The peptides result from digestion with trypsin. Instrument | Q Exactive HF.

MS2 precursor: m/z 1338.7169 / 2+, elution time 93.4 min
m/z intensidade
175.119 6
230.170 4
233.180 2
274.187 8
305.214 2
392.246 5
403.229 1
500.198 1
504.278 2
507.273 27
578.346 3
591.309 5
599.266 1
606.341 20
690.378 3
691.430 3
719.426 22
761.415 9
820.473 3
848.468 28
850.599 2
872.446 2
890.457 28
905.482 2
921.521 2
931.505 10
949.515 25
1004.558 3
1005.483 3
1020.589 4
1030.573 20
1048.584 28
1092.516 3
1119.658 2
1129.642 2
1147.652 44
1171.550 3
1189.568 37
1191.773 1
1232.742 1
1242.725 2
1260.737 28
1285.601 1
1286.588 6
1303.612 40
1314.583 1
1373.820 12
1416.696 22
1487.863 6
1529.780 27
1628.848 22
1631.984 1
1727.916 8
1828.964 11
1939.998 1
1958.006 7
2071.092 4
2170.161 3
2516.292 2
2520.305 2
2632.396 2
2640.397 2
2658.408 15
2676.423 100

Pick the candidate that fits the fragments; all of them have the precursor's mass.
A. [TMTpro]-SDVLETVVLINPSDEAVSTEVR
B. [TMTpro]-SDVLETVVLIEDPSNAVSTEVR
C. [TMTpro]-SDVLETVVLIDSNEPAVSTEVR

A, i.e. [TMTpro]-SDVLETVVLINPSDEAVSTEVR. Ion matches (b and y): 31 for A, 26 for B and 26 for C.

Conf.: secure, 99%
Peak annotations: y(1) = 175.119 | y(2) = 274.187 | cleaved tag = 305.214 | b(1) = 392.246 | y(3) = 403.229 | int PSDEA = 500.198 | y(4) = 504.278 | b(2) = 507.273 | a(3) = 578.346 | y(5) = 591.309 | int PSDEAV = 599.266 | b(3) = 606.341 | y(6) = 690.378 | a(4) = 691.430 | b(4) = 719.426 | y(7) = 761.415 | a(5) = 820.473 | b(5) = 848.468 | y(8)-H2O = 872.446 | y(8) = 890.457 | a(6) = 921.521 | b(6)-H2O = 931.505 | b(6) = 949.515 | y(9) = 1005.483 | a(7) = 1020.589 | b(7)-H2O = 1030.573 | b(7) = 1048.584 | y(10) = 1092.516 | a(8) = 1119.658 | b(8)-H2O = 1129.642 | b(8) = 1147.652 | y(11)-H2O = 1171.550 | y(11) = 1189.568 | a(9) = 1232.742 | b(9)-H2O = 1242.725 | b(9) = 1260.737 | y(12)-H2O = 1285.601 | y(12)-NH3 = 1286.588 | y(12) = 1303.612 | b(10) = 1373.820 | y(13) = 1416.696 | b(11) = 1487.863 | y(14) = 1529.780 | y(15) = 1628.848 | y(16) = 1727.916 | y(17) = 1828.964 | y(18)-H2O = 1939.998 | y(18) = 1958.006 | y(19) = 2071.092 | y(20) = 2170.161 | precursor = 2676.423